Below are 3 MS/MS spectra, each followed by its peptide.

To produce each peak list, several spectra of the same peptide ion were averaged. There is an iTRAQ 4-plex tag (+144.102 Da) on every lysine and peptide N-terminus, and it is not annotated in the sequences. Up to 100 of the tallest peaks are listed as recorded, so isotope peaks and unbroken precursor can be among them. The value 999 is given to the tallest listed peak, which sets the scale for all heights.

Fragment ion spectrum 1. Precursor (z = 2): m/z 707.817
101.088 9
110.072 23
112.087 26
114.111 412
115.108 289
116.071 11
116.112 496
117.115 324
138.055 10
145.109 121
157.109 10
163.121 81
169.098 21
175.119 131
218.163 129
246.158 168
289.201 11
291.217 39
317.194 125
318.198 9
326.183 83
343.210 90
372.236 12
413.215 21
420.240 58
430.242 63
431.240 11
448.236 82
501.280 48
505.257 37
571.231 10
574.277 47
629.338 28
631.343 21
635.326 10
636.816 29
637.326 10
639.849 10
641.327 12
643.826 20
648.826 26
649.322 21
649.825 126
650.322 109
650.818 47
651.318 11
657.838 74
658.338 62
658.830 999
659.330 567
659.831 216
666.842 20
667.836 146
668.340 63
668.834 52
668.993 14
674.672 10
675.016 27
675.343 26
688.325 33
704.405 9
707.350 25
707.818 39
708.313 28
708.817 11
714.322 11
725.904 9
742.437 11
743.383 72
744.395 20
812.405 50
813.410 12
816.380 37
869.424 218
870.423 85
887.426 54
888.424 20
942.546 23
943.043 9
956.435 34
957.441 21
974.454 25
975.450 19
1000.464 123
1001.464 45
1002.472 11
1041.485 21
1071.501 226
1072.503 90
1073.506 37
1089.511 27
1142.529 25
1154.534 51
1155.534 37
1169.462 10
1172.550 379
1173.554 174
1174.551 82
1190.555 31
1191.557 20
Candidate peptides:
#1 TAMGS(+79.97)NQASPAR 99%
Protein: Protein Niban 1 (Niban1, Q3UW53)
Fragment annotation:
- 112.087: immonium R-NH3
- 114.111: reporter
- 115.108: reporter
- 116.112: reporter
- 117.115: reporter
- 145.109: cleaved tag
- 157.109: y_1-H2O
- 169.098: internal PA
- 175.119: y_1
- 218.163: a_1
- 246.158: b_1
- 289.201: a_2
- 317.194: b_2
- 318.198: b_2 iso1
- 326.183: y_3-NH3
- 343.210: y_3
- 413.215: y_4-NH3
- 420.240: a_3
- 430.242: y_4
- 431.240: y_4 iso1
- 448.236: b_3
- 501.280: y_5
- 505.257: b_4
- 574.277: b_5-H3PO4
- 629.338: y_6
- 658.830: precursor-H3PO4++
- 659.330: precursor-H3PO4++ iso1
- 659.831: precursor-H3PO4++ iso2
- 688.325: b_6-H3PO4
- 707.818: precursor++
- 708.313: precursor++ iso1
- 708.817: precursor++ iso2
- 743.383: y_7
- 744.395: y_7 iso1
- 812.405: y_8-H3PO4
- 813.410: y_8-H3PO4 iso1
- 816.380: b_7-H3PO4
- 869.424: y_9-H3PO4
- 870.423: y_9-H3PO4 iso1
- 887.426: b_8-H3PO4
- 888.424: b_8-H3PO4 iso1
- 974.454: b_9-H3PO4
- 975.450: b_9-H3PO4 iso1
- 1000.464: y_10-H3PO4
- 1001.464: y_10-H3PO4 iso1
- 1002.472: y_10-H3PO4 iso2
- 1071.501: b_10-H3PO4
- 1072.503: b_10-H3PO4 iso1
- 1073.506: b_10-H3PO4 iso2

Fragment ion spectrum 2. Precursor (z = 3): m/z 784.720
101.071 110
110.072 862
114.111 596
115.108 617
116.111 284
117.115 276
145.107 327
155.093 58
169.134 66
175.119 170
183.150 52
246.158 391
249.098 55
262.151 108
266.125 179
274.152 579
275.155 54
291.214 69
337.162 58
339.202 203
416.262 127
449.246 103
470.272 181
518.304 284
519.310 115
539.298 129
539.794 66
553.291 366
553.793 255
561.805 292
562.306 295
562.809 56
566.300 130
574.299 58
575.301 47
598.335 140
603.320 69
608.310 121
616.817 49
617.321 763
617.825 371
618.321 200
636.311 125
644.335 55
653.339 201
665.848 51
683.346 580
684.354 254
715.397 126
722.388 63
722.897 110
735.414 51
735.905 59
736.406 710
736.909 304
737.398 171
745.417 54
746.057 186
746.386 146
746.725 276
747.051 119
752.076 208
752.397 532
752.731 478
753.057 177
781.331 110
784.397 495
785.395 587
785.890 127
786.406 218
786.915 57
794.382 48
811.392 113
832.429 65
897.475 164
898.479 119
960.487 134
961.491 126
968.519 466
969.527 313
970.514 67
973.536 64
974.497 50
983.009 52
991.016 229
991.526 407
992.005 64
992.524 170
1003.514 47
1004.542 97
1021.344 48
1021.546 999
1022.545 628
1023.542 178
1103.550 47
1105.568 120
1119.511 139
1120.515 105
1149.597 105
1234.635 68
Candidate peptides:
#1 EPVQGEIAHQPLQPTGPS(+79.97)SR 85%
#2 EPVQGEIAHQPLQPTGPSS(+79.97)R 10%
Same sequence; the site is what is uncertain.
Fragment annotation, assuming the first:
- 101.071: immonium Q
- 110.072: immonium H
- 114.111: reporter
- 115.108: reporter
- 116.111: reporter
- 117.115: reporter
- 145.107: cleaved tag
- 175.119: y_1
- 246.158: a_1
- 262.151: y_2
- 266.125: internal HQ
- 274.152: b_1
- 275.155: b_1 iso1
- 337.162: internal AHQ
- 339.202: internal QPL
- 470.272: b_3
- 553.291: b_9++
- 553.793: b_9++ iso1
- 598.335: b_4
- 608.310: b_10-H2O++
- 617.321: b_10++
- 617.825: b_10++ iso1
- 618.321: b_10++ iso2
- 665.848: b_11++
- 683.346: y_7-H3PO4
- 684.354: y_7-H3PO4 iso1
- 722.388: b_12++
- 722.897: b_12++ iso1
- 781.331: y_7
- 897.475: b_7
- 898.479: b_7 iso1
- 968.519: b_8
- 969.527: b_8 iso1
- 970.514: b_8 iso2
- 991.016: y_19-H3PO4++
- 991.526: y_19-H3PO4++ iso1
- 1021.546: y_10-H3PO4
- 1022.545: y_10-H3PO4 iso1
- 1023.542: y_10-H3PO4 iso2
- 1105.568: b_9
- 1119.511: y_10
- 1120.515: y_10 iso1
- 1149.597: y_11-H3PO4

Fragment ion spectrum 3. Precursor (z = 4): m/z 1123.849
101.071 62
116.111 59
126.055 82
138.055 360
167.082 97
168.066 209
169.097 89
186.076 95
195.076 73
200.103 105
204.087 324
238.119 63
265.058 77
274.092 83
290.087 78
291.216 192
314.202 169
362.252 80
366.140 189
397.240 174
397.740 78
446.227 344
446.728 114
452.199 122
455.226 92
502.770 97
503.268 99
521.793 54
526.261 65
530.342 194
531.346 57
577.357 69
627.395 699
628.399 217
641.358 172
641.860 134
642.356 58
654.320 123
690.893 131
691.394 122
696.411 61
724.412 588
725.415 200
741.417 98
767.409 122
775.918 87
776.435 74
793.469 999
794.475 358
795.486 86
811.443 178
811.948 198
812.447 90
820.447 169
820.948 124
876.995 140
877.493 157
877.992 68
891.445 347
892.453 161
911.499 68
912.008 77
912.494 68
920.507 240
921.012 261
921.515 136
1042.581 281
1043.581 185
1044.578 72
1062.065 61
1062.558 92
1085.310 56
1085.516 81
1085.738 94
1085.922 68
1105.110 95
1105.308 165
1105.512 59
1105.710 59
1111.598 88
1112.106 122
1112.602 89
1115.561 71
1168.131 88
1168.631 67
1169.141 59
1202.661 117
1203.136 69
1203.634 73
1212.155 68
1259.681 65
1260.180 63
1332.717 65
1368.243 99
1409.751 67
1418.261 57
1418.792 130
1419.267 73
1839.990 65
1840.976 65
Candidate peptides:
#1 YRLPPGVDPAAVTSALSPEGVLSIQATPASAQAQLPS(+79.97)PPAAK 99%
Protein: Heat shock protein beta-6 (Hspb6, Q5EBG6)
Fragment annotation:
- 101.071: immonium Q
- 116.111: reporter
- 169.097: internal PA
- 200.103: internal QA
- 265.058: internal PS(+79.97)
- 291.216: y_1
- 314.202: y_5++
- 362.252: y_2
- 397.240: y_7-H3PO4++
- 397.740: y_7-H3PO4++ iso1
- 446.227: y_7++
- 446.728: y_7++ iso1
- 455.226: internal PASAQ
- 502.770: y_8++
- 503.268: y_8++ iso1
- 521.793: b_8++
- 526.261: internal PASAQA
- 530.342: y_4
- 531.346: y_4 iso1
- 577.357: b_3
- 627.395: y_5
- 628.399: y_5 iso1
- 641.358: b_11++
- 641.860: b_11++ iso1
- 642.356: b_11++ iso2
- 690.893: b_12++
- 691.394: b_12++ iso1
- 696.411: y_6-H3PO4
- 741.417: b_13++
- 775.918: b_14-H2O++
- 793.469: y_7-H3PO4
- 794.475: y_7-H3PO4 iso1
- 795.486: y_7-H3PO4 iso2
- 811.443: b_6-NH3
- 811.948: b_15-NH3++
- 812.447: b_15-NH3++ iso1
- 820.447: b_15++
- 820.948: b_15++ iso1
- 876.995: b_16++
- 877.493: b_16++ iso1
- 877.992: b_16++ iso2
- 891.445: y_7
- 892.453: y_7 iso1
- 911.499: b_17-H2O++
- 912.008: b_17-H2O++ iso1
- 920.507: b_17++
- 921.012: b_17++ iso1
- 921.515: b_17++ iso2
- 1042.581: b_8
- 1043.581: b_8 iso1
- 1044.578: b_8 iso2
- 1062.065: b_20++
- 1062.558: b_20++ iso1
- 1111.598: b_21++
- 1112.106: b_21++ iso1
- 1112.602: b_21++ iso2
- 1115.561: y_9-NH3
- 1168.131: b_22++
- 1168.631: b_22++ iso1
- 1169.141: b_22++ iso2
- 1202.661: b_23-H2O++
- 1203.136: b_23-NH3++
- 1203.634: b_23-NH3++ iso1
- 1418.261: b_27++
- 1839.990: b_17
- 1840.976: b_17 iso1

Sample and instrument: Origin (species): Mus musculus. The fragments were produced by HCD.